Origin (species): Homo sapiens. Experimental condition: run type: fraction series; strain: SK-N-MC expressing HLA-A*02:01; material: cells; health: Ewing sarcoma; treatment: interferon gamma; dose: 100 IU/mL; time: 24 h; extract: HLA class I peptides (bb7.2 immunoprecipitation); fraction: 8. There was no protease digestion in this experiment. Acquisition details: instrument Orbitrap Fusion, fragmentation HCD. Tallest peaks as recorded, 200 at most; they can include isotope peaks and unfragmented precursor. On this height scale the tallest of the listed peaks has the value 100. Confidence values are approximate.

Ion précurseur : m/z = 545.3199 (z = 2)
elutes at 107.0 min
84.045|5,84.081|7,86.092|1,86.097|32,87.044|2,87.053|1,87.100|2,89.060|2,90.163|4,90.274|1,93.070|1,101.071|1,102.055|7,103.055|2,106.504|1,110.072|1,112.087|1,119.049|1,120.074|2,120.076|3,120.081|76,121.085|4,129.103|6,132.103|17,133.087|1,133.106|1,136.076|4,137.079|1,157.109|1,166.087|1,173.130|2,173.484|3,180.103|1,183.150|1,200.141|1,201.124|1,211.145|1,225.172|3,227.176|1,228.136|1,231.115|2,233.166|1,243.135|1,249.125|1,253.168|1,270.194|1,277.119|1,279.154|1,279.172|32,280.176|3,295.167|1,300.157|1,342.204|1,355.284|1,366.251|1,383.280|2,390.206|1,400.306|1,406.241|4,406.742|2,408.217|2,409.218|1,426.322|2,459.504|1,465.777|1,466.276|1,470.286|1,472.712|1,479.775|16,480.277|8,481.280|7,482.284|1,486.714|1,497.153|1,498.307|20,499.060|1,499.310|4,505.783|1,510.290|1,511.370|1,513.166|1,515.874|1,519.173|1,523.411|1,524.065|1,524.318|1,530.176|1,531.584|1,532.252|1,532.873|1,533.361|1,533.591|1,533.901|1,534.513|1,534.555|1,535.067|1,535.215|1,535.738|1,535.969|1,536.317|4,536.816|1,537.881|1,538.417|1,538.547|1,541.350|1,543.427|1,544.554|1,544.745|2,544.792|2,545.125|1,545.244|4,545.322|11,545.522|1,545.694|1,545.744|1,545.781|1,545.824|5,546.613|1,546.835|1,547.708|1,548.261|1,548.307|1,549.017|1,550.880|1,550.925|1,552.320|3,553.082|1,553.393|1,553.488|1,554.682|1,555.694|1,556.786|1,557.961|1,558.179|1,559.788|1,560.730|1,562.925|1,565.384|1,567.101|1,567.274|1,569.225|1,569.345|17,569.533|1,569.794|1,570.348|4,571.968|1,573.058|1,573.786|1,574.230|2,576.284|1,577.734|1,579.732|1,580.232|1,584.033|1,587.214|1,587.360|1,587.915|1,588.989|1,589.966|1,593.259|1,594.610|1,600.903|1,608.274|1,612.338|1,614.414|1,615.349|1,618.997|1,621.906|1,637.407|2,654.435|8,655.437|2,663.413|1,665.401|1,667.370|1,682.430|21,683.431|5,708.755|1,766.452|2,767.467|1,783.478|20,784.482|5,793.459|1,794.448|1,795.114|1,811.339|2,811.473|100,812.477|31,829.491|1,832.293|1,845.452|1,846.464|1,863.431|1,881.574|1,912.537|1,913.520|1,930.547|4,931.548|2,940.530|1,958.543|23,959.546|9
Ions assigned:
132.103 → y1
279.172 → y2
408.217 → y3
270.194 → b2
383.280 → b3
498.307 → b4
569.345 → b5
682.430 → b6
811.473 → b7
406.241 → b7++
958.543 → b8
479.775 → b8++
390.206 → y3-H2O
253.168 → b2-NH3
366.251 → b3-NH3
552.320 → b5-NH3
665.401 → b6-NH3
793.459 → b7-H2O
794.448 → b7-NH3
940.530 → b8-H2O
355.284 → a3
541.350 → a5
654.435 → a6
783.478 → a7
930.547 → a8
536.317 → prec-H2O++
545.322 → prec++
227.176 → internal LL
243.135 → internal LE
249.125 → internal EF-CO
277.119 → internal EF
300.157 → internal LDA
342.204 → internal LLD
84.045 → Imm-E-H2O
86.097 → Imm-L/I
102.055 → Imm-E
112.087 → Imm-R-NH3
120.081 → Imm-F
87.100 → Imm-L/I M+1
121.085 → Imm-F M+1
133.106 → y1 M+1
280.176 → y2 M+1
406.742 → b7++ M+1
409.218 → y3 M+1
480.277 → b8++ M+1
499.310 → b4 M+1
536.816 → prec-H2O++ M+1
570.348 → b5 M+1
655.437 → a6 M+1
683.431 → b6 M+1
784.482 → a7 M+1
812.477 → b7 M+1
931.548 → a8 M+1
959.546 → b8 M+1
Proposed sequence: RLLDALEFL
Assignment confidence: almost certain, 99%
Alternative assignments: -
Molecular formula: C51H84N12O14
Calculated monoisotopic mass: 1088.6230 Da
Matched intensity: 76%
Backbone bonds with an ion: 7 of 8
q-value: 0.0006
Source protein: Serine/threonine-protein kinase VRK3 (VRK3, Q8IV63)
Protein positions: 289-297
Taxon: Homo sapiens
Precursor neutral mass: 1088.625 Da
Residues the ladder does not order: R1-L2